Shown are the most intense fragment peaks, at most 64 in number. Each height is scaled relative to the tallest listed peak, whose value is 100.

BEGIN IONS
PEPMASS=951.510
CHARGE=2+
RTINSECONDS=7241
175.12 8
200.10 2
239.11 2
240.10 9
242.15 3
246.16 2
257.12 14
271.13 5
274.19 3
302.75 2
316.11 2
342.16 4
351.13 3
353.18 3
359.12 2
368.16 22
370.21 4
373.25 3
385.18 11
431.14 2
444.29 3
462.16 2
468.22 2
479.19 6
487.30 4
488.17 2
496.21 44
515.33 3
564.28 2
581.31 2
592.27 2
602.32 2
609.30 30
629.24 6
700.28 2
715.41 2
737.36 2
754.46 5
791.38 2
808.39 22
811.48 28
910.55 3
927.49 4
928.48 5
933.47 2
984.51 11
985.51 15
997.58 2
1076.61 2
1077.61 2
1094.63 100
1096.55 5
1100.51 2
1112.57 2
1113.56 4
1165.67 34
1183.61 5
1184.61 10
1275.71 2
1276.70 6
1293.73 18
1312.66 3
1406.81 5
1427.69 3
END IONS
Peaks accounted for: 175.12 y1+, 274.19 y2+, 373.25 y3+, 444.29 y4+, 515.33 y5+, 754.46 y8+, 811.48 y9+, 910.55 y10+, 997.58 y11+, 1094.63 y12+, 1165.67 y13+, 1293.73 y14+, 1406.81 y15+, 240.10 b2+, 368.16 b3+, 496.21 b4+, 609.30 b5+, 737.36 b6+, 808.39 b7+, 1076.61 y12-H2O+, 1077.61 y12-NH3+, 1275.71 y14-H2O+, 1276.70 y14-NH3+, 351.13 b3-NH3+, 479.19 b4-NH3+, 592.27 b5-NH3+, 468.22 a4+, 581.31 a5+, 200.10 QA internal, 242.15 QL internal, 257.12 QQ internal, 370.21 QQL internal, 385.18 QQQ internal
First choice: (-17.03)-QQQQLQAPSVGPAAAAVVR
Estimated probability: 0.99
Mods: cyclisation to pyroglutamate on the N-terminus; Chemical formula: C82H136N26O26; Calculated mass: 1901.0119 Da; Bond coverage: 15 of 18; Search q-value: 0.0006; Precursor neutral mass: 1901.005 Da; Order taken from the database: Q1-Q2, P12-A14

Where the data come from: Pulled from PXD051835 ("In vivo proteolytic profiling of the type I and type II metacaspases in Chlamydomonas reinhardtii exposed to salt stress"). Biological source: Chlamydomonas reinhardtii. The sample: material: cells; extract: N-terminal peptides enriched by strong cation exchange; mix: wild type (light label) and metacaspase mutant (heavy label). Proteins were digested with trypsin. The spectra come from Q Exactive HF, and fragmentation was by HCD.